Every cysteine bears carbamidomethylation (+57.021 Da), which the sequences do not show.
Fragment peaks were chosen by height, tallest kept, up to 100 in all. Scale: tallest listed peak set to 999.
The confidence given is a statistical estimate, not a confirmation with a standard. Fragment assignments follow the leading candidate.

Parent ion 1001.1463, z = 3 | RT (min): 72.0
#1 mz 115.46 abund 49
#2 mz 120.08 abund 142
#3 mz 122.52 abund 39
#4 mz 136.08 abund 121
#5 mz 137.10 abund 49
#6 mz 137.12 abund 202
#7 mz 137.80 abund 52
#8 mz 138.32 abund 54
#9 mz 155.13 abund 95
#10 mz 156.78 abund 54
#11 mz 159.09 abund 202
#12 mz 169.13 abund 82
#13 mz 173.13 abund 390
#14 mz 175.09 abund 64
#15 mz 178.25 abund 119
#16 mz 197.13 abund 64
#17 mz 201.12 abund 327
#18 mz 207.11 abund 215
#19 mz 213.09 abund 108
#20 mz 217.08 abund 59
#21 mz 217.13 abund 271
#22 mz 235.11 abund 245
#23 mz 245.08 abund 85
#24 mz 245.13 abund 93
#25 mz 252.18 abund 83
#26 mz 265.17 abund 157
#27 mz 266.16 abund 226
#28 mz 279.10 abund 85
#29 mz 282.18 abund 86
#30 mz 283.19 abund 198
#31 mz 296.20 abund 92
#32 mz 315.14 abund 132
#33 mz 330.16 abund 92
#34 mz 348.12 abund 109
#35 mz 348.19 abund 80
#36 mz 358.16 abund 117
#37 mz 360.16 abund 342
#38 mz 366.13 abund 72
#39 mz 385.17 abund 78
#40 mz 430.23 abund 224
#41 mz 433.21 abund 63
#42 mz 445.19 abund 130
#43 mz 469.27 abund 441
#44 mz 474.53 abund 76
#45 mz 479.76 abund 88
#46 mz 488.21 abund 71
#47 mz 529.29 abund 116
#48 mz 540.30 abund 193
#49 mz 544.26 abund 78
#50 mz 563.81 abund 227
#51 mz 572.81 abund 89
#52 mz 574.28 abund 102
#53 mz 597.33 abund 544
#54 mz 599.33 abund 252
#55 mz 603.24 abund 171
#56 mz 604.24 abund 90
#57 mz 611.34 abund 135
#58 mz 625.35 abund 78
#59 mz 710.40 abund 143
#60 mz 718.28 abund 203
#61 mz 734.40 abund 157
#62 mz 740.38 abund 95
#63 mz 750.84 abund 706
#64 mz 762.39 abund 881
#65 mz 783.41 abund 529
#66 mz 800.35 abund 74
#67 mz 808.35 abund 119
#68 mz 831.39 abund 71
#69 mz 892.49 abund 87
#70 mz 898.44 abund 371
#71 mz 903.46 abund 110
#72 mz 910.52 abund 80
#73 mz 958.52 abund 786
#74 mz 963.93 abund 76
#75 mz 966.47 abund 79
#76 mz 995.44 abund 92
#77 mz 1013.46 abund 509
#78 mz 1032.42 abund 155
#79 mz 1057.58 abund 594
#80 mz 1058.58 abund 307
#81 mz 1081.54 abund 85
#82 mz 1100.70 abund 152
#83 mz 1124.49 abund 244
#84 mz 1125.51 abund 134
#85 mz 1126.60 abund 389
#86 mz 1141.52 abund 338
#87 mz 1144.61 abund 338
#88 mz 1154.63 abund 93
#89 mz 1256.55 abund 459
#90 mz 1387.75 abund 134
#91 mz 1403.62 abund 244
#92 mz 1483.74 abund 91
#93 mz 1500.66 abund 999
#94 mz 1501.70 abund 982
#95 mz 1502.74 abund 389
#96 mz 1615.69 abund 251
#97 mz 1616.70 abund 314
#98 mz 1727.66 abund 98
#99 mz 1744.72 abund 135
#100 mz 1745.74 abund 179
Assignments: F immonium at 120.08; Y immonium at 136.08; y(1)-H2O at 137.12; y(1) at 155.13; W immonium at 159.09; int. PV-CO at 169.13; int. SI-CO at 173.13; int. PV at 197.13; int. SI at 201.12; a(2) at 207.11; int. DP at 213.09; int. ED-CO at 217.08; int. PF-CO at 217.13; b(2) at 235.11; int. ED at 245.08; int. PF at 245.13; y(2)-H2O at 265.17; y(2)-NH3 at 266.16; int. DY at 279.10; y(2) at 283.19; int. PVV at 296.20; int. WQ at 315.14; int. SIE at 330.16; b(3) at 348.19; int. IED at 358.16; int. DPF at 360.16; b(7)^2 at 430.23; int. SIED at 445.19; y(3) at 469.27; b(8)^2 at 479.76; b(9)^2 at 529.29; y(4) at 540.30; b(10)-H2O^2 at 563.81; b(10)^2 at 572.81; y(5) at 597.33; b(5) at 599.33; int. PFDQD at 603.24; int. PVVSIE at 625.35; a(6) at 734.40; y(12)^2 at 750.84; b(6) at 762.39; y(6) at 783.41; y(13)^2 at 808.35; y(7) at 898.44; b(8) at 958.52; y(16)-H2O^2 at 963.93; y(8)-H2O at 995.44; y(8) at 1013.46; b(9) at 1057.58; y(9)-NH3 at 1124.49; b(10)-H2O at 1126.60; y(9) at 1141.52; b(10) at 1144.61; y(10) at 1256.55; y(11) at 1403.62; b(13)-H2O at 1483.74; y(12) at 1500.66; y(13) at 1615.69; y(13) M+1 at 1616.70; y(14) at 1744.72; y(14) M+1 at 1745.74
Possible sequences:
1. SFIK[Label:13C(6)15N(2)]DYPVVSIEDPFDQDDWGAWQK[Label:13C(6)15N(2)] (confidence 0.99)
Modified residues: a heavy SILAC label on K4 and a heavy SILAC label on K25
Elemental formula: C127[13C]12H193N27[15N]4O43
Calculated monoisotopic mass: 3000.4153 Da
Precursor error: +0.6 ppm
Intensity explained: 76%
Cleavages seen: 22 of 24
Source protein: Alpha-enolase (ENO1, P06733)
Position in protein: 282-306
Taxon: Homo sapiens
Observed mass: 3000.417 Da

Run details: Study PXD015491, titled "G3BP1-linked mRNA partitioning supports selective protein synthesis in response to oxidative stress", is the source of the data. The specimen is from Homo sapiens. Conditions of this sample: strain: PC-3; material: cells; extract: streptavidin pull-down of APEX-biotinylated proteins; silac mix: light empty-vector APEX control and heavy APEX-G3BP1. The sample was digested using trypsin. The measurements used Orbitrap Fusion Lumos as the mass spectrometer and HCD for fragmentation.